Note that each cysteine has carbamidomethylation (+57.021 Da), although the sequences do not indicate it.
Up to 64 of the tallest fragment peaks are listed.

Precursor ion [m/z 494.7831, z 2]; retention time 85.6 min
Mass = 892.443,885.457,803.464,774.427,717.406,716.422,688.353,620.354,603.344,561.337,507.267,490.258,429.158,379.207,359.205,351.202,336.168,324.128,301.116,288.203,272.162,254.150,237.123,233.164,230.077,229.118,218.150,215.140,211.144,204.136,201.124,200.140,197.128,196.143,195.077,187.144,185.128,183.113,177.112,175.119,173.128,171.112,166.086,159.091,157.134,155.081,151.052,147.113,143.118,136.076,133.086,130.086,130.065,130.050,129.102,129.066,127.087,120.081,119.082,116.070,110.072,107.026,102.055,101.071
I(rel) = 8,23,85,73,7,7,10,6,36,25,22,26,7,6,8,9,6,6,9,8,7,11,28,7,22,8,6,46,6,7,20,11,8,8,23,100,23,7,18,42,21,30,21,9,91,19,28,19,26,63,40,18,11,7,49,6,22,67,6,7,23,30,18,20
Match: TIGPLQGFR 0.99
Modified residues: none
Chemical formula: C45H73N13O12
Precursor mass error: +1.5 ppm
Matched intensity: 30%
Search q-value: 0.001
Precursor neutral mass: 987.552 Da
Marked peaks: 101.071 is imm Q | 120.081 is imm F | 175.119 is y1 | 187.144 is a2 | 197.128 is b2-H2O | 215.140 is b2 | 254.150 is b3-H2O | 272.162 is b3 | 351.202 is b4-H2O | 359.205 is y6++ | 379.207 is y3 | 507.267 is y4 | 620.354 is y5 | 717.406 is y6 | 774.427 is y7

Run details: Proteolysis was carried out with trypsin. Data were collected with HCD fragmentation on Q Exactive HF.